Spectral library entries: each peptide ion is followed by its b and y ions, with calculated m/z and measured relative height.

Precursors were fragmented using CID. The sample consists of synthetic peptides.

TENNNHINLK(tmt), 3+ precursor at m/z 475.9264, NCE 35
[
231.0975 9 = b2
355.6463 1 = b6²⁺
358.7470 2 = y4²⁺
376.2757 7 = y1
412.1883 3 = b7²⁺
427.2765 3 = y5²⁺
459.1834 6 = b4
484.2979 2 = y6²⁺
489.3598 4 = y2
525.7518 2 = b9²⁺
541.3194 8 = y7²⁺
573.2263 1 = b5
598.3409 100 = y8²⁺
603.4027 8 = y3
662.8622 5 = y9²⁺
710.2852 2 = b6
]

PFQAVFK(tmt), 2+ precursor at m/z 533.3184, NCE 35
[
245.1284 8 = b2
373.1870 33 = b3
376.2757 41 = y1
411.2578 10 = y5²⁺
444.2242 41 = b4
484.7920 2 = y6²⁺
523.3442 100 = y2
543.2925 31 = b5
622.4125 35 = y3
690.3610 24 = b6
693.4497 32 = y4
821.5082 13 = y5
]

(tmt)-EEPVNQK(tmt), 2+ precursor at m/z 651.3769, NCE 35
[
359.2128 29 = b1
376.2757 23 = y1
407.7528 2 = y5²⁺
488.2554 74 = b2
504.3343 11 = y2
585.3082 8 = b3
618.3773 27 = y3
684.3766 10 = b4
717.4457 3 = y4
798.4195 13 = b5
814.4984 100 = y5
926.4781 13 = b6
943.5410 20 = y6
]

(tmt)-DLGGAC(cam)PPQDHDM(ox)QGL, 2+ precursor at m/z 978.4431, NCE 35
[
317.1819 2 = y3
345.1971 8 = b1
458.2812 4 = b2
464.2173 8 = y4
515.3027 5 = b3
528.7244 2 = y9²⁺
572.3242 9 = b4
579.2443 3 = y5
643.3613 17 = b5
657.2661 2 = y11²⁺
689.3246 6 = b11²⁺
692.7847 12 = y12²⁺
716.3032 26 = y6
721.2953 4 = y13²⁺
746.8380 45 = b12²⁺
749.8061 13 = y14²⁺
803.3919 100 = b6
806.3481 20 = y15²⁺
820.3557 31 = b13²⁺
831.3301 12 = y7
884.3850 50 = b14²⁺
900.4446 16 = b7
912.8958 30 = b15²⁺
959.3887 9 = y8
1056.4415 3 = y9
1125.5560 12 = b9
1153.4943 48 = y10
1240.5830 21 = b10
1313.5249 4 = y11
1377.6418 13 = b11
1441.5835 4 = y13
1492.6688 15 = b12
1611.6890 5 = y15
]

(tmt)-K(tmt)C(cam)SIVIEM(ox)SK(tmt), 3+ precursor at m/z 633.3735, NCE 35
[
376.2757 18 = y1
417.7490 9 = b3²⁺
463.3078 18 = y2
474.2910 45 = b4²⁺
523.8253 100 = b5²⁺
580.3673 55 = b6²⁺
610.3431 18 = y3
644.8886 55 = b7²⁺
718.4063 18 = b8²⁺
739.3857 27 = y4
761.9223 9 = b9²⁺
852.4698 18 = y5
]

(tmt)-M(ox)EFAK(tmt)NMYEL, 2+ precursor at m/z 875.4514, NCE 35
[
377.2056 4 = b1
424.2078 2 = y3
506.2482 10 = b2
541.3094 8 = b5²⁺
598.3309 13 = b6²⁺
653.3166 6 = b3
663.8511 34 = b7²⁺
724.3537 7 = b4
745.3828 73 = b8²⁺
809.9041 100 = b9²⁺
1026.5492 14 = y6
1081.6116 4 = b5
1097.5863 12 = y7
1195.6545 2 = b6
1244.6547 23 = y8
1326.6951 1 = b7
1373.6973 13 = y9
]

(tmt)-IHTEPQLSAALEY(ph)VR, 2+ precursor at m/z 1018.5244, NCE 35
[
343.2543 17 = b1
480.3132 19 = b2
517.2170 13 = y3
524.8030 1 = b7²⁺
551.2706 1 = y9²⁺
568.3191 2 = b8²⁺
581.3608 12 = b3
603.8376 5 = b9²⁺
615.2999 2 = y10²⁺
639.3562 4 = b10²⁺
646.2596 7 = y4
663.8263 3 = y11²⁺
695.8983 4 = b11²⁺
710.4034 73 = b4
728.3476 2 = y12²⁺
759.3437 15 = y5
760.4196 10 = b12²⁺
778.8715 1 = y13²⁺
807.4562 5 = b5
830.3808 29 = y6
847.4009 22 = y14²⁺
881.9343 5 = b13²⁺
901.4179 21 = y7
931.4686 14 = b14²⁺
935.5148 18 = b6
988.4500 53 = y8
1048.5989 17 = b7
1101.5341 16 = y9
1135.6309 6 = b8
1206.6680 9 = b9
1229.5925 13 = y10
1277.7051 13 = b10
1326.6454 100 = y11
1390.7892 11 = b11
1455.6880 4 = y12
1519.8318 11 = b12
1556.7356 18 = y13
1693.7946 17 = y14
1762.8615 4 = b13
1861.9298 10 = b14
]

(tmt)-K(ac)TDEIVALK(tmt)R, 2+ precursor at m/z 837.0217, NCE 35
[
400.2757 28 = b1
464.8289 2 = y6²⁺
501.3234 8 = b2
529.3502 33 = y7²⁺
532.3768 8 = y2
571.3369 2 = b8²⁺
586.8636 4 = y8²⁺
616.3503 100 = b3
637.3875 4 = y9²⁺
645.4609 9 = y3
716.4980 22 = y4
745.3929 32 = b4
749.9659 21 = b9²⁺
815.5665 46 = y5
858.4770 17 = b5
928.6505 25 = y6
957.5454 20 = b6
1028.5825 13 = b7
1057.6931 80 = y7
1141.6666 8 = b8
1172.7201 16 = y8
1273.7677 37 = y9
1498.9246 22 = b9
]

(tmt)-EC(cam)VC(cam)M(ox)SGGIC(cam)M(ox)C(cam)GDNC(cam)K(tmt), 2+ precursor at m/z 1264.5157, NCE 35
[
519.2435 12 = b2
536.3064 6 = y2
618.3119 12 = b3
650.3493 100 = y3
778.3425 18 = b4
822.3977 12 = y5
925.3779 12 = b5
982.4283 18 = y6
1012.4099 12 = b6
1069.4314 12 = b7
1126.4529 12 = b8
1129.4637 12 = y7
1239.5370 29 = b9
1289.4944 24 = y8
1399.5676 6 = b10
1459.6000 6 = y10
1516.6215 18 = y11
1603.6534 12 = y12
1750.6888 18 = y13
1878.6820 41 = b14
1910.7195 6 = y14
]

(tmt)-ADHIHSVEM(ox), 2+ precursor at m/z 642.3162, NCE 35
[
295.0958 8 = y2
301.2073 2 = b1
309.6312 5 = y5²⁺
366.1733 2 = y6²⁺
394.1642 4 = y3
402.2217 21 = b5²⁺
416.2343 18 = b2
445.7377 14 = b6²⁺
481.1963 15 = y4
495.2719 16 = b7²⁺
553.2932 17 = b3
559.7932 100 = b8²⁺
618.2552 25 = y5
666.3773 30 = b4
731.3392 3 = y6
803.4362 27 = b5
868.3982 10 = y7
890.4682 7 = b6
983.4251 2 = y8
989.5366 11 = b7
1118.5792 3 = b8
]

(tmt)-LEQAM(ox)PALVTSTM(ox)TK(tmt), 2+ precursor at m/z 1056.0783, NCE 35
[
376.2757 9 = y1
472.2969 27 = b2
477.3234 9 = y2
600.3555 27 = b3
671.3926 64 = b4
812.4385 18 = y5
818.4280 73 = b5
913.4862 45 = y6
986.5178 9 = b7
1012.5546 27 = y7
1099.6019 27 = b8
1125.6387 18 = y8
1198.6703 36 = b9
1293.7285 100 = y10
1440.7639 9 = y11
1511.8010 9 = y12
]

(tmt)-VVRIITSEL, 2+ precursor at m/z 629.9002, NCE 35
[
329.2386 10 = b1
349.2498 5 = b4²⁺
405.7918 10 = b5²⁺
428.3070 5 = b2
449.2242 2 = y4
456.3156 10 = b6²⁺
465.7846 2 = y8²⁺
499.8316 20 = b7²⁺
562.3083 2 = y5
564.3529 100 = b8²⁺
584.4081 5 = b3
697.4922 2 = b4
810.5763 10 = b5
831.4935 5 = y7
911.6240 5 = b6
930.5618 20 = y8
998.6560 5 = b7
1127.6986 5 = b8
]

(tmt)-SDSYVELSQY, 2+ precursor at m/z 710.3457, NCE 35
[
310.1397 20 = y2
317.2022 1 = b1
397.1718 36 = y3
510.2558 18 = y4
519.2612 4 = b3
639.2985 27 = y5
682.3245 17 = b4
738.3668 5 = y6
781.3929 58 = b5
901.4302 2 = y7
910.4355 86 = b6
988.4622 3 = y8
1023.5196 100 = b7
1110.5516 49 = b8
1238.6102 2 = b9
]